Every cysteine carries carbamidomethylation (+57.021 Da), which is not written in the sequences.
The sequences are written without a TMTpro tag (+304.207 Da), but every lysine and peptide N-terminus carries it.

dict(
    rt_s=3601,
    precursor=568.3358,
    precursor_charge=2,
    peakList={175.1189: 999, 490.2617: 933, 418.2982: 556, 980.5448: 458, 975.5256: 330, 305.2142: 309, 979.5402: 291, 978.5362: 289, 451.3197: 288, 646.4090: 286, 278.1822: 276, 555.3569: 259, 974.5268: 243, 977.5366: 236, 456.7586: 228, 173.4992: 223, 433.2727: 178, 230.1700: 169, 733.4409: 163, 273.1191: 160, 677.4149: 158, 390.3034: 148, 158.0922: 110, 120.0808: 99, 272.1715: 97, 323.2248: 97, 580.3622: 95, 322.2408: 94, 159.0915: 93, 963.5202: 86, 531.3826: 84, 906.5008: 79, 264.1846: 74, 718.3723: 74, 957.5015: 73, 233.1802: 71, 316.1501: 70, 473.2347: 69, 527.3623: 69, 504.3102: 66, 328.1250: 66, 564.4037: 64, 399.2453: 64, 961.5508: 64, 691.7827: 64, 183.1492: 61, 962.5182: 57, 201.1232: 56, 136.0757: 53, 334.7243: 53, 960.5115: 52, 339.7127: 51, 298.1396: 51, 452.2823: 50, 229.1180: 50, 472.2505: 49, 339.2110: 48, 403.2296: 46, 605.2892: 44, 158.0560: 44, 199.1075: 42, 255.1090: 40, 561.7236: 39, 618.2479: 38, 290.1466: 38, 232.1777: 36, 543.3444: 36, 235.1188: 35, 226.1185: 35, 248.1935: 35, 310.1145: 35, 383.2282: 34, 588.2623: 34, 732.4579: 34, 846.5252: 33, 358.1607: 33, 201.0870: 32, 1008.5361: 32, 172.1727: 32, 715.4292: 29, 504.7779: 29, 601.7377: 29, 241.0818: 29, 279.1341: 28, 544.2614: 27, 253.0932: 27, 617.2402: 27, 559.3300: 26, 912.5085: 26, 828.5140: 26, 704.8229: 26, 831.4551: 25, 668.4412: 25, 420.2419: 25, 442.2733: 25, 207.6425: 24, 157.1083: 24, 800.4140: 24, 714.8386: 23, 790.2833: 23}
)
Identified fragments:
175.1189 y1
490.2617 y4
418.2982 b1
305.2142 tag ion
646.4090 b3
733.4409 b4
273.1191 y2-NH3
390.3034 a1
158.0922 y1-NH3
531.3826 b2
718.3723 y6
316.1501 int LDS
473.2347 y4-NH3
961.5508 b6
298.1396 int LDS-H2O
472.2505 y4-H2O
403.2296 y3
605.2892 y5
290.1466 y2
588.2623 y5-NH3
846.5252 b5
715.4292 b4-H2O
559.3300 prec-H2O²⁺
828.5140 b5-H2O
157.1083 y1-H2O
Sequences that fit:
  ILDSLDR [firm]
Chemical formula: C43[13C]7H87N11[15N]2O16
Theoretical neutral mass: 1134.6569 Da
Precursor mass error: +0.1 ppm
Backbone bonds with an ion: 6 of 6
Protein: Similar to aldo-keto reductase family 1, member C12 (Predicted) (Akr1c19, A6JLP3)
Protein positions: 295-301
Organism: Rattus norvegicus
Observed mass: 1134.657 Da

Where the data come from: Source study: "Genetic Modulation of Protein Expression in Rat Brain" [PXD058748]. The sample was taken from Rattus norvegicus. Conditions of this sample: material: whole brain. The protein sample was treated with trypsin for digestion. Instrument = Orbitrap Fusion; fragmentation = HCD.